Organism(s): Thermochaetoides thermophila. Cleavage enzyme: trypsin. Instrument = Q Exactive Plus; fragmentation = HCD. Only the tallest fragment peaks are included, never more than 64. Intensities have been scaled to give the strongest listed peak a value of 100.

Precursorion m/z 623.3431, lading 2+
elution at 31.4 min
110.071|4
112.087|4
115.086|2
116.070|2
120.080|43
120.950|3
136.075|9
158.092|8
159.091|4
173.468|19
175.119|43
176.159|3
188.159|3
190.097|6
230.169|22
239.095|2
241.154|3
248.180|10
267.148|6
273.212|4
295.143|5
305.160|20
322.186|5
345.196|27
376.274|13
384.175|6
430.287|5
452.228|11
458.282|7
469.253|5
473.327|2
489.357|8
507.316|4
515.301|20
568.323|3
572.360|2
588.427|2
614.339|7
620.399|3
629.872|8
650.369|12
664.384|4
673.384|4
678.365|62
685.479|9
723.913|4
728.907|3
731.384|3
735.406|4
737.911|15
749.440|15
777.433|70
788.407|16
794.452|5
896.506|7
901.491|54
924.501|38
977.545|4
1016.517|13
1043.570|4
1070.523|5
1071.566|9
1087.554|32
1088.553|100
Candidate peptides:
1. [+229.1629]-DLGYVFFR, probability 99%
Molecular formula: C58[13C]4H89N12[15N]O14
Monoisotopic mass: 1244.6756 Da
Error: -3.2 ppm
Explained intensity: 63%
Bond coverage: 7 of 7
Residues the ladder does not order: none
Peak identities: immonium R-NH3 = 112.087, immonium F = 120.080, immonium Y = 136.075, y1-NH3 = 158.092, y1 = 175.119, intact tag = 230.169, internal-FF-CO = 267.148, internal-FF = 295.143, y2-NH3 = 305.160, y2 = 322.186, b1 = 345.196, a2 = 430.287, y3-NH3 = 452.228, b2 = 458.282, y3 = 469.253, b3 = 515.301, y4 = 568.323, precursor-H2O++ = 614.339, a4 = 650.369, b4 = 678.365, y5 = 731.384, a5 = 749.440, b5 = 777.433, y6 = 788.407, a6 = 896.506, y7 = 901.491, b6 = 924.501, a7 = 1043.570, b7 = 1071.566